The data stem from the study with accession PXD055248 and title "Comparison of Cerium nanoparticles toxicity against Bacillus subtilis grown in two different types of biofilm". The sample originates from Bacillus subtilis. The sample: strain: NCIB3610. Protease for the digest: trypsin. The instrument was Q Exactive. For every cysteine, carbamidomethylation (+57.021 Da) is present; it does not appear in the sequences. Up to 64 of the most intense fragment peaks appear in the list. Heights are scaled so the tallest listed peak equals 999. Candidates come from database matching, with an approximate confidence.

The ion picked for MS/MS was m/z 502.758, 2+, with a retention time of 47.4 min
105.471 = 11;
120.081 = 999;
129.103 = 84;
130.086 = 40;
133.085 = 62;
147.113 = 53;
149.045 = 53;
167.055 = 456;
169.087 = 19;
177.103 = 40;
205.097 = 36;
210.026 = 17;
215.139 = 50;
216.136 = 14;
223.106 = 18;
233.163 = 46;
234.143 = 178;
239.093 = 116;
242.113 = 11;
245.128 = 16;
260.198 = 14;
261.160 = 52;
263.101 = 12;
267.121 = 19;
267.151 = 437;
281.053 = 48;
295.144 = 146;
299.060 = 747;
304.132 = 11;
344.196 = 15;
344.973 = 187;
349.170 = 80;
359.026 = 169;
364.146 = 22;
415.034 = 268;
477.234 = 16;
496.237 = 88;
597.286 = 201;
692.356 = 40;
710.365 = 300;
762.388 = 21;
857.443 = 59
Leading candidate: FFLTFDSK (prob. 99%)
Monoisotopic mass: 1003.5015 Da | Cleavages seen: 7 of 7 | Protein: Cytochrome c oxidase subunit 2 (ctaC, P24011) | Residues: 197-204 | Protein's organism: Bacillus subtilis | Observed mass: 1003.501 Da
Peak assignments: immonium F at 120.08 | y1-H2O at 129.10 | y1-NH3 at 130.09 | y1 at 147.11 | int(LT) at 215.14 | y2-H2O at 216.14 | int(FL-CO) at 233.16 | y2 at 234.14 | int(FL) at 261.16 | int(FD) at 263.10 | a2 at 267.15 | b2 at 295.14 | y3 at 349.17 | int(TFD) at 364.15 | int(LTFD) at 477.23 | y4 at 496.24 | y5 at 597.29 | y6-H2O at 692.36 | y6 at 710.37 | y7 at 857.44